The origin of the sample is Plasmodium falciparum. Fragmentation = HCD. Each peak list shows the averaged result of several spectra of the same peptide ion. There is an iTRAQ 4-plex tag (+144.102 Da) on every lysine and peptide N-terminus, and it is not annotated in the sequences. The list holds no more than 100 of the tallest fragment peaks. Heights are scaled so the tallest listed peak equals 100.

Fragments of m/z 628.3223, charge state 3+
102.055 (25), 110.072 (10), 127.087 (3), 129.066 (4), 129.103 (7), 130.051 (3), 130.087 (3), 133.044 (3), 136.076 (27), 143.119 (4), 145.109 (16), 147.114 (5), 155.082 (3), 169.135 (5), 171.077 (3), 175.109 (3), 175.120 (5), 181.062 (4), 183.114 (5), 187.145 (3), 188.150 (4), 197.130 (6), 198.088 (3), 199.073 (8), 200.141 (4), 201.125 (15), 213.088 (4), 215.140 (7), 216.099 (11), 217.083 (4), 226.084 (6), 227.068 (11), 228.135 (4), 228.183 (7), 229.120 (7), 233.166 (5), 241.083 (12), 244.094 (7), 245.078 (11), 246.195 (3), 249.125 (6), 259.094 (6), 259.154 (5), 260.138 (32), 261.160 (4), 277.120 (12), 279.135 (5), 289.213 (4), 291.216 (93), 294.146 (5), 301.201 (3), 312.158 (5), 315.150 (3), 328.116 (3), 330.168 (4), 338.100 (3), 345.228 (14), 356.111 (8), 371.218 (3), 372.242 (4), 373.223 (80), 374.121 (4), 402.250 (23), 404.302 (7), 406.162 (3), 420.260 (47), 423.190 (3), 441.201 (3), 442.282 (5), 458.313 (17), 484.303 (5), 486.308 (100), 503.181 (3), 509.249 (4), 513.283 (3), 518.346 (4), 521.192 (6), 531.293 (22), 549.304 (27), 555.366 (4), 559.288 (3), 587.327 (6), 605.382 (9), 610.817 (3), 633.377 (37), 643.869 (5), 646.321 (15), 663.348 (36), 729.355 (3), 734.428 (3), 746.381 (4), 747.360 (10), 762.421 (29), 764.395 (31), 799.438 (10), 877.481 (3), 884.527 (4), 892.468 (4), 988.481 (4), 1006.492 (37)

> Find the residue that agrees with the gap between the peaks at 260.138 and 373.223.
Observed 113.085, residue mass 113.084, matched to leucine or isoleucine (L/I).

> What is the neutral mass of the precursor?
The neutral mass is 1881.945 Da, from (m/z − 1.00728) × 3.

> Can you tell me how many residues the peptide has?
It contains 13 residues.

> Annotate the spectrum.
102.055 imm E
145.109 intact tag
187.145 internal-LT-CO
197.130 internal-LT-H2O
198.088 internal-TN-H2O
201.125 internal-DL-CO
215.140 internal-LT
216.099 internal-TN
217.083 internal-ED-CO
226.084 internal-NE-H2O
227.068 internal-ED-H2O
229.120 internal-DL
233.166 internal-IF-CO
241.083 internal-EE-H2O
244.094 internal-NE
245.078 internal-ED
249.125 internal-FE-CO
259.094 internal-EE
260.138 b(1)
261.160 internal-IF
277.120 internal-FE
291.216 y(1)
312.158 internal-DLT-H2O
330.168 internal-DLT
345.228 a(2)
356.111 internal-EED-H2O
373.223 b(2)
374.121 internal-EED
402.250 y(2)-H2O
406.162 internal-FEE
420.260 y(2)
458.313 a(3)
486.308 b(3)
521.192 internal-FEED
531.293 y(3)-H2O
549.304 y(3)
605.382 a(4)
633.377 b(4)
646.321 y(4)-NH3
663.348 y(4)
734.428 a(5)
746.381 y(5)-H2O
762.421 b(5)
764.395 y(5)
877.481 y(6)
988.481 b(7)-H2O
1006.492 b(7)

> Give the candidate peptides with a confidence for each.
{"DIIFEEDLTNEEK": "confident"}

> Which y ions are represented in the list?
y1, y2, y3, y4, y5 and y6.

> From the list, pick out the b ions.
b1, b2, b3, b4, b5 and b7.

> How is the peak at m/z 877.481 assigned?
The signal at m/z 877.481 corresponds to y(6), namely the last 6 residues (LTNEEK), charge 1+.